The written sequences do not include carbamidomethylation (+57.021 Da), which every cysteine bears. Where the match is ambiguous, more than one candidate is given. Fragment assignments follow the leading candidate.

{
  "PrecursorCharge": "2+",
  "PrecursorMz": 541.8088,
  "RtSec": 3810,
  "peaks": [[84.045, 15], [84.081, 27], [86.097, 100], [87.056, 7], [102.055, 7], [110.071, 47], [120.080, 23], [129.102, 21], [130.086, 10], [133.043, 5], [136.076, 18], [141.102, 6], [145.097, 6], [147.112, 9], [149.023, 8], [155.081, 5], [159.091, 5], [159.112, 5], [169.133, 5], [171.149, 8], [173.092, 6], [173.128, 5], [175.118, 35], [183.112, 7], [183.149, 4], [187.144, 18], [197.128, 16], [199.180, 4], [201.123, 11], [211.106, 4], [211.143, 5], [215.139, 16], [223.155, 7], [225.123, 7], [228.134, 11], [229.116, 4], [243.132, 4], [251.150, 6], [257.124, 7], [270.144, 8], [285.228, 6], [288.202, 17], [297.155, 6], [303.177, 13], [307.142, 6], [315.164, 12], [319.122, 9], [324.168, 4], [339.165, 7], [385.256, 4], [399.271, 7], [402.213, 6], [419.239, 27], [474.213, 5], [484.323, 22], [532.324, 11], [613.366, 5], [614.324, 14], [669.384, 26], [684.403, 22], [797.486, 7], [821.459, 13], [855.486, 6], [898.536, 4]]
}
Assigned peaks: [(175.118, "y1 +R"), (419.239, "y3 +PF"), (532.324, "y4 +I"), (669.384, "y5 +H"), (855.486, "y7 +SV"), (228.134, "b2 +LN"), (315.164, "b3 +S"), (402.213, "y3-NH3"), (211.106, "b2-NH3"), (297.155, "b3-H2O"), (183.149, "internal IP-CO"), (211.143, "internal IP"), (223.155, "internal HI-CO"), (251.150, "internal HI"), (324.168, "internal SVH"), (86.097, "immonium L/I"), (87.056, "immonium N"), (110.071, "immonium H"), (120.080, "immonium F")]
Candidate: LNSVHIPFR
Est. probability: 99%
Modified residues: none | Share of listed intensity explained: 45% | Neutral mass: 1081.603 Da

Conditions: The specimen is from Schistosoma mansoni. Experimental condition: material: male posterior third (back end); time: adult, 45 days after mouse infection; sex: male. Digestion was done with trypsin.